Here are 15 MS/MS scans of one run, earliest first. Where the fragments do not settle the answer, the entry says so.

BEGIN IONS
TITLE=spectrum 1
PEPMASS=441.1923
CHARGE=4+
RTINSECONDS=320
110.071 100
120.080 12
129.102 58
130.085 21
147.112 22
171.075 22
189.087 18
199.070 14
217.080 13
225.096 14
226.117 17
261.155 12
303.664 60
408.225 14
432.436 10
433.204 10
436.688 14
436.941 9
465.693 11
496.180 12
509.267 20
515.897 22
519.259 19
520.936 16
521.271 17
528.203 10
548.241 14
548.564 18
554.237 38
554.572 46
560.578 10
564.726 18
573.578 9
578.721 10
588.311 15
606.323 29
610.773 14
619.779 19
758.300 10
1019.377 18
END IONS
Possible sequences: not identified

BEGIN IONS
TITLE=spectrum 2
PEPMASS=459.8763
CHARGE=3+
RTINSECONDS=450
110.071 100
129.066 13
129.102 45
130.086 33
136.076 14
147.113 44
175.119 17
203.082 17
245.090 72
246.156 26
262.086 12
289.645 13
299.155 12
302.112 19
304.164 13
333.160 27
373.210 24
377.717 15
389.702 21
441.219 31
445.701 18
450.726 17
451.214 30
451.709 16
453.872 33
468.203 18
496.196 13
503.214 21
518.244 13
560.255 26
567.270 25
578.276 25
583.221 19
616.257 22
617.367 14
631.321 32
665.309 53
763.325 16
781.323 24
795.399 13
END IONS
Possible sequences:
- FN(-nh3)GGHSPTHSPEK 65%
Peak labels:
110.071 → imm(H)
129.102 → y1-H2O
130.086 → y1-NH3
147.113 → y1
245.090 → b2
299.155 → y5^2
302.112 → b3
373.210 → y3
453.872 → parent-H2O^3
496.196 → b5
503.214 → b10^2
567.270 → y11^2
583.221 → b6
616.257 → b12^2
763.325 → b8-H2O
781.323 → b8
795.399 → y7

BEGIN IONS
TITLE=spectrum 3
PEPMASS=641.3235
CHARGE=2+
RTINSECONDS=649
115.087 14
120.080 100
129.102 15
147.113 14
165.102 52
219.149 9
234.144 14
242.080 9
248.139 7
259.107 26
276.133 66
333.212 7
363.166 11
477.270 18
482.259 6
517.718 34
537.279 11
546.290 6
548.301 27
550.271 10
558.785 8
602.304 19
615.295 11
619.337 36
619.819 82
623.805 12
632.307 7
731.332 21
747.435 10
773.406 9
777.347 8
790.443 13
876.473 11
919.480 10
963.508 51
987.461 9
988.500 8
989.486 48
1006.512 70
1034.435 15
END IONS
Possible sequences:
- FQSEK(carb)AAGSVSK 90%
Theoretical neutral mass: 1280.6361 Da
Peak labels:
120.080 → imm(F)
129.102 → y1-H2O
147.113 → y1
234.144 → y2
248.139 → a2
259.107 → b2-NH3
276.133 → b2
333.212 → y3
363.166 → b3
477.270 → y5
548.301 → y6
558.785 → y11-H2O^2
619.337 → y7
773.406 → y8-NH3
790.443 → y8
919.480 → y9
988.500 → y10-H2O
989.486 → y10-NH3
1006.512 → y10

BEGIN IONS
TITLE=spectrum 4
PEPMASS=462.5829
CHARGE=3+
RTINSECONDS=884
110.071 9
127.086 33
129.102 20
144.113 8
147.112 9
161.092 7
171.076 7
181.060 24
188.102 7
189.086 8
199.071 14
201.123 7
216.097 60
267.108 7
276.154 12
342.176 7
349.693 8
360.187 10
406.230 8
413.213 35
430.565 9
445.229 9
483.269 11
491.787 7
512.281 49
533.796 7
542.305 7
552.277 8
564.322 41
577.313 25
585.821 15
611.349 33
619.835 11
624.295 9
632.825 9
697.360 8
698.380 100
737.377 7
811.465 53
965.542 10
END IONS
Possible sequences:
- SQSTK(carb)LSVVHEK 90%
Theoretical neutral mass: 1384.7310 Da
Peak labels:
110.071 → imm(H)
129.102 → y1-H2O
147.112 → y1
161.092 → internal ST-CO
171.076 → internal ST-H2O
188.102 → a2
189.086 → internal ST
199.071 → b2-NH3
201.123 → internal LS
216.097 → b2
267.108 → internal HE
276.154 → y2
342.176 → internal STK(carb)-H2O
349.693 → y6^2
360.187 → internal STK(carb)
413.213 → y3
483.269 → y8-NH3^2
491.787 → y8^2
512.281 → y4
533.796 → y9-NH3^2
542.305 → y9^2
577.313 → y10-NH3^2
585.821 → y10^2
611.349 → y5
698.380 → y6
811.465 → y7
965.542 → y8-NH3

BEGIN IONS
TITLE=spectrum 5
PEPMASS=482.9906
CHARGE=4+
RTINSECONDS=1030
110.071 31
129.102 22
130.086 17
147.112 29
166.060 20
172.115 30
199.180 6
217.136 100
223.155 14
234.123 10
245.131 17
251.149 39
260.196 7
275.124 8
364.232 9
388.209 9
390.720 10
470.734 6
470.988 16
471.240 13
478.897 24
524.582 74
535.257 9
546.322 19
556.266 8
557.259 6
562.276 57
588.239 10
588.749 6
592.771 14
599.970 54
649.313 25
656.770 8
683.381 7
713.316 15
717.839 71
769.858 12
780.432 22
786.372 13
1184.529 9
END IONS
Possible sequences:
- MIIHHLDEC(cam)PHSQALK 99%
Theoretical neutral mass: 1927.9397 Da
Peak labels:
110.071 → imm(H)
129.102 → y1-H2O
130.086 → y1-NH3
147.112 → y1
217.136 → a2
223.155 → internal IH-CO
245.131 → b2
251.149 → internal IH
260.196 → y2
275.124 → internal HH
364.232 → internal IIH
388.209 → internal IHH
390.720 → y7^2
470.734 → y8^2
478.897 → y12^3
524.582 → y13^3
535.257 → y9^2
546.322 → y5
557.259 → b14^3
562.276 → y14^3
592.771 → y10^2
599.970 → y15^3
649.313 → y11^2
683.381 → y6
717.839 → y12^2
780.432 → y7
786.372 → y13^2
1184.529 → y10

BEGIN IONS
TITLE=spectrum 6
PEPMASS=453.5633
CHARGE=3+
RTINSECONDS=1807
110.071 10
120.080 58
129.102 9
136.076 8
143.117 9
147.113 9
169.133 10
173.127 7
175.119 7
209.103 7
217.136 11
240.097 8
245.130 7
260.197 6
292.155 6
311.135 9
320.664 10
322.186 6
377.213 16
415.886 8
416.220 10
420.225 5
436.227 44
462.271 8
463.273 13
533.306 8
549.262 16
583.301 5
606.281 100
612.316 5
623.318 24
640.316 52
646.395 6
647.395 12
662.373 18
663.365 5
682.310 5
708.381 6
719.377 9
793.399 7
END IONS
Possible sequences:
- HALNFGIGGDTTR 99%
Theoretical neutral mass: 1357.6739 Da
Peak labels:
110.071 → imm(H)
120.080 → imm(F)
175.119 → y1
209.103 → b2
292.155 → b5^2
320.664 → b6^2
322.186 → b3
377.213 → y3
436.227 → b4
549.262 → y5
583.301 → b5
606.281 → y6
640.316 → b6
719.377 → y7
793.399 → b8-NH3

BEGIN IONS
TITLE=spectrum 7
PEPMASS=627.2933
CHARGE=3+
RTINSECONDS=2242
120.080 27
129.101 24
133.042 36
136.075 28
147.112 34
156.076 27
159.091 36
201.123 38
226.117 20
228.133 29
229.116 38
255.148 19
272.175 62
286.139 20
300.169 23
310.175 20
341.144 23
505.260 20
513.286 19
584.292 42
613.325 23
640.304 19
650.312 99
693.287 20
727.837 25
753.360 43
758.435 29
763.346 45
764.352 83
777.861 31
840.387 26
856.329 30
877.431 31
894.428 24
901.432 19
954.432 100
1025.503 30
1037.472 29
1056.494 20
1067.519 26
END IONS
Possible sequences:
- AK(carb)ELGATEC(cam)INPQDYK 35%
Peak labels:
129.101 → y1-H2O
133.042 → imm(C(cam))
136.075 → imm(Y)
147.112 → y1
226.117 → b2-NH3
310.175 → y2
341.144 → internal PQD
613.325 → b6
650.312 → y5
764.352 → y6
877.431 → y7
1037.472 → y8

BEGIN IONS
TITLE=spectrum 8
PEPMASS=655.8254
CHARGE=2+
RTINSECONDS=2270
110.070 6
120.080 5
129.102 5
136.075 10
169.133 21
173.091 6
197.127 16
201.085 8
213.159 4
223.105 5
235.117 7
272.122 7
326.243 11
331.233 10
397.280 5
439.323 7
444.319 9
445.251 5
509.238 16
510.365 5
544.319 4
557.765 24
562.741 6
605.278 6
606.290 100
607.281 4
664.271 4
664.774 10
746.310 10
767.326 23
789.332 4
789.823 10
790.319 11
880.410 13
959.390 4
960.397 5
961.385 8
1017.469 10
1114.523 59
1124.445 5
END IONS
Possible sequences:
- VPPHLGYGEEGR 90%
Theoretical neutral mass: 1309.6415 Da
Peak labels:
110.070 → imm(H)
136.075 → imm(Y)
169.133 → a2
197.127 → b2
235.117 → internal PH
445.251 → internal PPHL
509.238 → y9^2
544.319 → b5
557.765 → y10^2
606.290 → y11^2
767.326 → y7
880.410 → y8
1017.469 → y9
1114.523 → y10

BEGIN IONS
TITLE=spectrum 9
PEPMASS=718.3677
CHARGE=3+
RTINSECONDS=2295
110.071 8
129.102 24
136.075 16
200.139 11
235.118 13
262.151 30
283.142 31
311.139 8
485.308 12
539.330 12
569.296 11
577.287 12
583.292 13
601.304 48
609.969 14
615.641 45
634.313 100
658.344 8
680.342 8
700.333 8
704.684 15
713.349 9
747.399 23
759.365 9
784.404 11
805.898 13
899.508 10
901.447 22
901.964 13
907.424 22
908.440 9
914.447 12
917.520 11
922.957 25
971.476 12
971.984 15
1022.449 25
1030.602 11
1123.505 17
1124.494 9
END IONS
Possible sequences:
- AKPK(carb)APPPSLTDC(cam)IGTVDSR 85%
Theoretical neutral mass: 2152.0947 Da
Peak labels:
200.139 → b2
262.151 → y2
539.330 → b5
577.287 → y5
634.313 → y6
747.399 → y7
759.365 → y14^2
899.508 → b9-H2O
907.424 → y8
917.520 → b9
1022.449 → y9
1030.602 → b10
1123.505 → y10

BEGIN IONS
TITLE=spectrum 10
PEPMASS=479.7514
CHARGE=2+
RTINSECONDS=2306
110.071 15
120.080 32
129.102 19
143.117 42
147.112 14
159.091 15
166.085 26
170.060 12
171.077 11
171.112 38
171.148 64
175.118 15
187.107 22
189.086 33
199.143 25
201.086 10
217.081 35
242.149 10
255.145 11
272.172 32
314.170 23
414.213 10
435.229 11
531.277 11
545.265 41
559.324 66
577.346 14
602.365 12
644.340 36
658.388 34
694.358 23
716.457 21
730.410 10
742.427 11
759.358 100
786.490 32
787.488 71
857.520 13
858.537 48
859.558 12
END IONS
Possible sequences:
- SEVLHQVF 20%
- AKDRESPR 15%
Peak labels for the first candidate:
110.071 → imm(H)
120.080 → imm(F)
166.085 → y1
189.086 → a2
217.081 → b2
694.358 → b6
742.427 → y6

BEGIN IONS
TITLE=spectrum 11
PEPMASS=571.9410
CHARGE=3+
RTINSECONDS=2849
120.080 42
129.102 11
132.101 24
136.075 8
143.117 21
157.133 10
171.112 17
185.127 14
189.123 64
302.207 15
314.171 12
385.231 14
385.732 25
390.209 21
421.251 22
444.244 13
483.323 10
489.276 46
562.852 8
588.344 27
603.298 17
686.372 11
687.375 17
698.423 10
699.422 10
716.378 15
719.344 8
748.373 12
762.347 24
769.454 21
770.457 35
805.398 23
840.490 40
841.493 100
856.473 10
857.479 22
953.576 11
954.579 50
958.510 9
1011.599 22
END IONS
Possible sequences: no confident match

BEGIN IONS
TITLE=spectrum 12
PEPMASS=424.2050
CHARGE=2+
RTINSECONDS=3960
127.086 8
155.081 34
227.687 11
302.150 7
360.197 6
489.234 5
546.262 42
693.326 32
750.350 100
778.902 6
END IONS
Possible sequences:
- PGFGENAR 99%
Theoretical neutral mass: 846.3984 Da
Peak labels:
127.086 → a2
155.081 → b2
302.150 → b3
360.197 → y3
489.234 → y4
546.262 → y5
693.326 → y6
750.350 → y7

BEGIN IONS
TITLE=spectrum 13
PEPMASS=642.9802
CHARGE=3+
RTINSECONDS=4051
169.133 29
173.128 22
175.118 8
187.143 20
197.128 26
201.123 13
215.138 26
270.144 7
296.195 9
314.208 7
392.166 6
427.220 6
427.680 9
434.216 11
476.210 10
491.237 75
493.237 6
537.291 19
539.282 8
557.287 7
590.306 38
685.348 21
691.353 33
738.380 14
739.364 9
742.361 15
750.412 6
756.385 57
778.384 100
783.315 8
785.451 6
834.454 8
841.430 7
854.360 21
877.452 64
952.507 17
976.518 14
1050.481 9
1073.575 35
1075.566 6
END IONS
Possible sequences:
- SLS(ph)SSLQAPVVSTVGMQR 35%
- SLSSS(ph)LQAPVVSTVGMQR 30%
- SLSS(ph)SLQAPVVSTVGMQR 20%
- S(ph)LSSSLQAPVVSTVGMQR 10%
Peak labels for the first candidate:
169.133 → internal PV-CO
173.128 → a2
175.118 → y1
197.128 → internal PV
201.123 → b2
270.144 → b3-H3PO4
296.195 → internal PVV
434.216 → y3
491.237 → y4
537.291 → y10^2
557.287 → b6-H3PO4
590.306 → y5
685.348 → b7-H3PO4
691.353 → y6
756.385 → b8-H3PO4
778.384 → y7
854.360 → b8
877.452 → y8
952.507 → b10-H3PO4
976.518 → y9
1050.481 → b10
1073.575 → y10

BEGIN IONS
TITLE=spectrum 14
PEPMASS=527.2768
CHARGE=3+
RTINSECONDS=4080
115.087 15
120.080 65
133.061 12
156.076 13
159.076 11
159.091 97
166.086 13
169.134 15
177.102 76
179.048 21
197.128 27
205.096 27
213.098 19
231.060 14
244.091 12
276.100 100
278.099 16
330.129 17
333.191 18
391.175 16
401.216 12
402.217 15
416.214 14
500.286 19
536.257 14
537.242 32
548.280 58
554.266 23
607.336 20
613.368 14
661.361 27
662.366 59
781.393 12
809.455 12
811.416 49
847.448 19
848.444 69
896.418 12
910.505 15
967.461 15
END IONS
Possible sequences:
- FGVPVIADGGIQNVGH 99%
Theoretical neutral mass: 1578.8154 Da
Peak labels:
120.080 → imm(F)
156.076 → y1
177.102 → a2
205.096 → b2
213.098 → y2
244.091 → internal ADG
401.216 → b4
500.286 → b5
537.242 → y5-NH3
554.266 → y5
613.368 → b6
781.393 → y8
896.418 → y9
967.461 → y10

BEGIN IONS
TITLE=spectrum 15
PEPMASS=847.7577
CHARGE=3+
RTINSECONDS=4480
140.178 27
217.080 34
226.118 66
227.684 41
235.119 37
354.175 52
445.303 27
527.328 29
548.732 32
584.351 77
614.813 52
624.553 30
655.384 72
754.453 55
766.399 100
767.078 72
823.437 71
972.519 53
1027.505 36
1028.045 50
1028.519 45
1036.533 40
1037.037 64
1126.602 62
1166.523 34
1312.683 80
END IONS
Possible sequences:
- DEPQQAQVPHVWGWEVAGAPALR 90%
Theoretical neutral mass: 2540.2561 Da
Peak labels:
217.080 → a2
226.118 → internal PQ
235.119 → internal PH
354.175 → internal PQQ
527.328 → y5
584.351 → y6
655.384 → y7
754.453 → y8
766.399 → y14-NH3^2
823.437 → y15^2
972.519 → y18^2
1028.045 → y19-NH3^2
1036.533 → y19^2
1037.037 → y19^2 M+1
1126.602 → y11
1312.683 → y12

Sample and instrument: The sample material stems from Homo sapiens. The sample: material: colon biopsy tissue; clinical group: severe ulcerative colitis; treatment: none (no infliximab history). Enzyme used for proteolysis: trypsin. These are HCD spectra acquired on Orbitrap Exploris 480.